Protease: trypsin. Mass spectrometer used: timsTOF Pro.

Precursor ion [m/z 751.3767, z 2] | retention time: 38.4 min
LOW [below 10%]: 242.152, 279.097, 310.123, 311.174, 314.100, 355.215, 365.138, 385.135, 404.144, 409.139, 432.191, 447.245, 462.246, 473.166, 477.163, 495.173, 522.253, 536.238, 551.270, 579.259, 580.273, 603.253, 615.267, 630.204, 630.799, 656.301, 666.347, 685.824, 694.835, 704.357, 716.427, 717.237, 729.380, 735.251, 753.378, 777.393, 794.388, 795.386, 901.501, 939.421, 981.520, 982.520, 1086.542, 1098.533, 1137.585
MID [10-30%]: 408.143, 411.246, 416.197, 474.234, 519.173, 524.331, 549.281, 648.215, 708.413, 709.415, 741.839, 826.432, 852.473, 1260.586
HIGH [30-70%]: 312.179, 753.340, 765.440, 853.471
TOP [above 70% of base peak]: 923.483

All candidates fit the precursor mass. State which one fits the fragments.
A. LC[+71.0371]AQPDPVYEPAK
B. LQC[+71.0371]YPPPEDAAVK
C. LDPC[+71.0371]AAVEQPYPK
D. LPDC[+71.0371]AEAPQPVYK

Candidate B, LQC[+71.0371]YPPPEDAAVK.

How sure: very strong, 99%
Marked peaks:
  729.38 y7
  826.43 y8
  923.48 y9
  462.25 y9++
  1086.54 y10
  1260.59 y11
  630.80 y11++
  694.84 y12++
  242.15 b2
  416.20 b3
  579.26 b4
  685.82 y12-H2O++
  536.24 internal PPPED